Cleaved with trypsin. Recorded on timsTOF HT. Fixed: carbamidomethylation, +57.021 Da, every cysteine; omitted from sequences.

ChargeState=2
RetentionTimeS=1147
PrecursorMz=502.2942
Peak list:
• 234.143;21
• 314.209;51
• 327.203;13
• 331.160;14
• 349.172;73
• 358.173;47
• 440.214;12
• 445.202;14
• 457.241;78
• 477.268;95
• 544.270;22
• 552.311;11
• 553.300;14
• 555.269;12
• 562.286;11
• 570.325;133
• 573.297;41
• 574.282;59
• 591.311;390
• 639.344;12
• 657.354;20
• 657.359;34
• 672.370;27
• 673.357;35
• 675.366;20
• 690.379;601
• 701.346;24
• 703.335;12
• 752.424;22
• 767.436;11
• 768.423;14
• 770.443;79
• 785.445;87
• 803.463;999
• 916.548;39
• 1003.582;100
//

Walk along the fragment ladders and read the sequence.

The precursor sits at m/z 502.2942 with charge 2+, so the neutral mass is 1002.574 Da.

For the y series, read from the C-terminus and start from water plus a proton (19.018):
y2 234.143: +215.125 = possibly K + S
y3 349.172: +115.029 = D
y4 477.268: +128.096 = K
y5 591.311: +114.043 = N
y6 690.379: +99.068 = V
y7 803.463: +113.084 = L/I
y8 916.548: +113.085 = L/I
From: last y ion; to: whole peptide (MH+); difference: 87.03 = S

b series, read from the N-terminus, beginning at a proton (1.007):
b ion 314.209: +313.202 = an unread stretch
b ion 770.443: +456.234 = an unread stretch
The gap from the last b ion to the whole peptide (MH+, less water) is 215.13, which corresponds to possibly K + S

Partial sequence: SLLVNKD[gap 215.125]. Leu and Ile weigh the same, so both are written L.

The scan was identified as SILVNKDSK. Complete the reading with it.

Gap 215.125 -> SK (215.127)
Total: 1002.571 Da calculated, 1002.574 Da from the precursor.

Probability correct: 99%
Fragment annotation: 234.14 = y2+, 314.21 = b3+, 327.20 = internal LVN, 331.16 = y3-H2O+, 349.17 = y3+, 358.17 = internal NKD, 445.20 = internal NKDS, 457.24 = internal VNKD, 477.27 = y4+, 573.30 = y5-H2O+, 574.28 = y5-NH3+, 591.31 = y5+, 672.37 = y6-H2O+, 673.36 = y6-NH3+, 690.38 = y6+, 752.42 = b7-H2O+, 770.44 = b7+, 803.46 = y7+, 916.55 = y8+, 1003.58 = p+